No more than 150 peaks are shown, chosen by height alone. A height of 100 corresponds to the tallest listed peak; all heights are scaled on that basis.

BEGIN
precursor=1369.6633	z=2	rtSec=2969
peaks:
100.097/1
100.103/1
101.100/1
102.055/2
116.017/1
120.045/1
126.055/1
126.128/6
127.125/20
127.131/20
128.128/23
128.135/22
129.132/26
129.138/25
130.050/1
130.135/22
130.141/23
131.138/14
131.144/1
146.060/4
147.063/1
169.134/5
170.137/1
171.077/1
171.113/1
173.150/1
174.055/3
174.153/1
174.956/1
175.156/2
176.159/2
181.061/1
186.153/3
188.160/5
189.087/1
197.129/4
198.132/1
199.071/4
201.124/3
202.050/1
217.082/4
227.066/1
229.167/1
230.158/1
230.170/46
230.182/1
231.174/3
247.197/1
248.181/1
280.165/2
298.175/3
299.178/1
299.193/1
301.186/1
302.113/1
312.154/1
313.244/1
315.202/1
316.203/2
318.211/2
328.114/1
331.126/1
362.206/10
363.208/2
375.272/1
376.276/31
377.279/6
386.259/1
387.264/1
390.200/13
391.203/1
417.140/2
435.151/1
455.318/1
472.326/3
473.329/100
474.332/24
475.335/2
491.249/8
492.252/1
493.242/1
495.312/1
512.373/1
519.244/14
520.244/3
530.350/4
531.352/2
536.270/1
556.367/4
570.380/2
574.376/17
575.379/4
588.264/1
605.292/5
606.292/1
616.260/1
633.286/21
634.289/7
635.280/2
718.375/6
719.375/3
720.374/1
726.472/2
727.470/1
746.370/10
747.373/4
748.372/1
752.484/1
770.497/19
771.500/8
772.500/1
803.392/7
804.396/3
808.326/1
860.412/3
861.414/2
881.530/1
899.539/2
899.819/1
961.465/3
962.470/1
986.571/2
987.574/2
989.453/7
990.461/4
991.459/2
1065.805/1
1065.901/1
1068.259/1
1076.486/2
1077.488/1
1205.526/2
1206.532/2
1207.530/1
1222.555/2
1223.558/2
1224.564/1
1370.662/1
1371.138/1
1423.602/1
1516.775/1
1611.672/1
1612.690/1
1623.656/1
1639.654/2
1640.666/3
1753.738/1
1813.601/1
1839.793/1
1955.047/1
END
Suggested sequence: (tmt)-C(cam)ENLGGESEW(diox)SEISEPVTPK(tmt) 0.85
Modified residues: a TMT 6/10/11-plex tag on the N-terminus, carbamidomethylation on C1, dioxidation on W10 and a TMT 6/10/11-plex tag on K20
Molecular formula: C111[13C]8H186N26[15N]2O43S
Calculated mass: 2737.3158 Da
Error: -1.4 ppm
Matched intensity: 89%
Bonds covered: 16 of 19
Order not fixed by the main ion series: S11-I13, P16-V17
Labelled peaks:
imm. E	102.06
reporter ion	126.13
reporter ion	127.13
reporter ion	127.13
reporter ion	128.13
reporter ion	128.14
reporter ion	129.13
reporter ion	129.14
reporter ion	130.14
reporter ion	130.14
reporter ion	131.14
reporter ion	131.14
internal-PV-CO	169.13
internal-PV-CO isotope	170.14
internal-LG	171.11
internal-ES-CO	189.09
internal-PV	197.13
internal-PV isotope	198.13
internal-ES-H2O	199.07
internal-IS	201.12
internal-ES	217.08
cleaved tag	230.17
cleaved tag isotope	231.17
internal-PVT-H2O	280.17
internal-PVT	298.18
internal-PVT isotope	299.18
internal-GGES	331.13
a1	362.21
a1 isotope	363.21
y1	376.28
y1 isotope	377.28
b1	390.20
b1 isotope	391.20
internal-SEW(diox)-H2O	417.14
internal-SEW(diox)	435.15
y2-H2O	455.32
y2	473.33
y2 isotope	474.33
y2 2nd isotope	475.34
a2	491.25
a2 isotope	492.25
b2	519.24
b2 isotope	520.24
y3-H2O	556.37
y3	574.38
y3 isotope	575.38
a3	605.29
a3 isotope	606.29
b3-NH3	616.26
b3	633.29
b3 isotope	634.29
a4	718.38
a4 isotope	719.38
a4 2nd isotope	720.37
b4	746.37
b4 isotope	747.37
b4 2nd isotope	748.37
y5-H2O	752.48
y5	770.50
y5 isotope	771.50
y5 2nd isotope	772.50
b5	803.39
b5 isotope	804.40
b6	860.41
b6 isotope	861.41
y6-H2O	881.53
y6	899.54
a7	961.47
a7 isotope	962.47
y7	986.57
y7 isotope	987.57
b7	989.45
b7 isotope	990.46
b7 2nd isotope	991.46
b8	1076.49
b8 isotope	1077.49
b9	1205.53
b9 isotope	1206.53
b9 2nd isotope	1207.53
b10	1423.60
y11-NH3	1516.78
b14	1839.79

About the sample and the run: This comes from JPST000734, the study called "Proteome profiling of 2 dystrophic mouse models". The sample material stems from Mus musculus. The sample: strain: C57BL/6 background; material: tibialis anterior muscle; health: mixed: healthy and Duchenne muscular dystrophy models; time: 16 weeks of age; multiplexed genotypes: wild type, mdx, mdx52 (3 mice each); fraction: IEF fraction 17. The peptides come from proteins digested with trypsin. Which instrument and fragmentation? Q Exactive and HCD.